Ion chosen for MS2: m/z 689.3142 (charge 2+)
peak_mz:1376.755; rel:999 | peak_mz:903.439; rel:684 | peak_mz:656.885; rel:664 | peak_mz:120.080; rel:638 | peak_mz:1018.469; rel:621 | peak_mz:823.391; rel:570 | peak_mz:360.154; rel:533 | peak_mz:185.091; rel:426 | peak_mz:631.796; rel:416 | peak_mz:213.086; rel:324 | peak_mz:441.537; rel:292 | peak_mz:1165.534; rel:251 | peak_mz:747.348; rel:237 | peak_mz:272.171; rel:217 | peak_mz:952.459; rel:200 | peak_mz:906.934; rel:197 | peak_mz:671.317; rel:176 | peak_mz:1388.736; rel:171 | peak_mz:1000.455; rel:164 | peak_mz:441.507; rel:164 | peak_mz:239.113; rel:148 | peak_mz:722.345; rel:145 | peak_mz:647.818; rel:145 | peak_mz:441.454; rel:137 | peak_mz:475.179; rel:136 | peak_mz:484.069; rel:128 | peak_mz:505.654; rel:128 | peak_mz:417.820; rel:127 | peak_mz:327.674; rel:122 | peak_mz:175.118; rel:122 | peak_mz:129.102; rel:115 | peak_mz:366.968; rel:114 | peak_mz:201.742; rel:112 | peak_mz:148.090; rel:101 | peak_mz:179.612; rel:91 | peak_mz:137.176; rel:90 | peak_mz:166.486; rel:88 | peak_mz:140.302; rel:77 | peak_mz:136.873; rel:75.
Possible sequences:
- DPFDGVDEENLK - strong
Elemental formula: C59H88N14O24
Explained intensity: 45%
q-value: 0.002
Precursor neutral mass: 1376.614 Da
Ion assignments: 747.35 [y6], 903.44 [y8], 1018.47 [y9], 1165.53 [y10], 631.80 [y11 2+], 213.09 [b2], 360.15 [b3], 475.18 [b4], 129.10 [y1-H2O], 1000.46 [y9-H2O], 185.09 [a2], 120.08 [immonium F]

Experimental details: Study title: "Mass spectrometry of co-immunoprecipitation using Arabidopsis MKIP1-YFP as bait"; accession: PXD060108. In terms of species, the sample is from Arabidopsis thaliana. Sample conditions: strain: Col-0; extract: anti-YFP co-immunoprecipitate. Digested with trypsin. Instrument = Q Exactive. Fragments with a clear isotope pattern were recalculated as singly charged ions.